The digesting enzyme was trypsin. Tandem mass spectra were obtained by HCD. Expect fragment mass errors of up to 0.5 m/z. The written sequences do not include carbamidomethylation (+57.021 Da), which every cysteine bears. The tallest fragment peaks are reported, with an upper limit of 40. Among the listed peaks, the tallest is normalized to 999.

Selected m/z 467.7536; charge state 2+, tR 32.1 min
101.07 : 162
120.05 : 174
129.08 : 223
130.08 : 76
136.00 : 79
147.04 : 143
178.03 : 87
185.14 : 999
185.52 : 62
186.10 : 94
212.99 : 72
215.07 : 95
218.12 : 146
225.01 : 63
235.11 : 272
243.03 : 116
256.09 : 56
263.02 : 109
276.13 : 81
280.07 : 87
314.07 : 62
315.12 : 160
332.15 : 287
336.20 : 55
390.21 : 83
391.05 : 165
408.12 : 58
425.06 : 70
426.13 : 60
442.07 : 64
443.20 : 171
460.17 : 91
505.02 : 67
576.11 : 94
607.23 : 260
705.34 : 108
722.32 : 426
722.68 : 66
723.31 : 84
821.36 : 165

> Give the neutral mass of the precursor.
Take the m/z, subtract 1.00728, multiply what remains by 2, and you get 933.493 Da.

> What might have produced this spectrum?
LVDFQNAK
Conf.: firm
Other possibilities: none

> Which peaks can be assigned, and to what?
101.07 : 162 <?>
120.05 : 174 <immonium F>
129.08 : 223 <y1-H2O>
130.08 : 76 <?>
136.00 : 79 <?>
147.04 : 143 <y1>
178.03 : 87 <?>
185.14 : 999 <a2>
185.52 : 62 <?>
186.10 : 94 <?>
212.99 : 72 <b2>
215.07 : 95 <?>
218.12 : 146 <y2>
225.01 : 63 <?>
235.11 : 272 <?>
243.03 : 116 <?>
256.09 : 56 <?>
263.02 : 109 <?>
276.13 : 81 <?>
280.07 : 87 <?>
314.07 : 62 <y3-H2O>
315.12 : 160 <y3-NH3>
332.15 : 287 <y3>
336.20 : 55 <?>
390.21 : 83 <?>
391.05 : 165 <?>
408.12 : 58 <?>
425.06 : 70 <?>
426.13 : 60 <?>
442.07 : 64 <?>
443.20 : 171 <y4-NH3>
460.17 : 91 <y4>
505.02 : 67 <?>
576.11 : 94 <?>
607.23 : 260 <y5>
705.34 : 108 <y6-NH3>
722.32 : 426 <y6>
722.68 : 66 <?>
723.31 : 84 <?>
821.36 : 165 <y7>